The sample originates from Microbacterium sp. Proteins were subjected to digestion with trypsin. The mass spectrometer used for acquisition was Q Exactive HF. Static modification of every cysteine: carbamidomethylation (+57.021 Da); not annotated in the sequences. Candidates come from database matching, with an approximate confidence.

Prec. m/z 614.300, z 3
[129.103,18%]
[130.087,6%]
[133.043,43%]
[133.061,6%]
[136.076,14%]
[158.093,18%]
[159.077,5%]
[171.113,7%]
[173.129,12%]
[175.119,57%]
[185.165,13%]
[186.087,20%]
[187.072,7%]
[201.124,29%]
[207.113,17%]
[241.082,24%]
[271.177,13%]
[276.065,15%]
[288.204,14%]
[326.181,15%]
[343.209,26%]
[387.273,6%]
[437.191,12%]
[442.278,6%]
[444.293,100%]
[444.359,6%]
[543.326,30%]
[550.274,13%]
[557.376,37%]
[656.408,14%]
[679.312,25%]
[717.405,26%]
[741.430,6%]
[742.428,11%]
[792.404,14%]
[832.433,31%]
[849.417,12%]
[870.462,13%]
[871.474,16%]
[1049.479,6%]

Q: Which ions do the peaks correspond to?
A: 175.119 -> y1 +R; 288.204 -> y2 +I; 387.273 -> y3 +V; 444.293 -> y4 +G; 557.376 -> y5 +L; 717.405 -> y6 +C; 832.433 -> y7 +D; 1049.479 -> y9 +GC; 186.087 -> b2 +NA; 437.191 -> b4 +NH; 550.274 -> b5 +L; 679.312 -> b6 +E; 792.404 -> b7 +L; 849.417 -> b8 +G; 271.177 -> y2-NH3; 158.093 -> a2; 171.113 -> int. LG; 276.065 -> int. CD; 133.043 -> C(cam) immonium

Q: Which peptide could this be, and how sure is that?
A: NANHLELGCDCLGVIR, firm, 99%

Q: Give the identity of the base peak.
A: m/z 444.293 = y4; the last 4 residues (GVIR), charge 1+.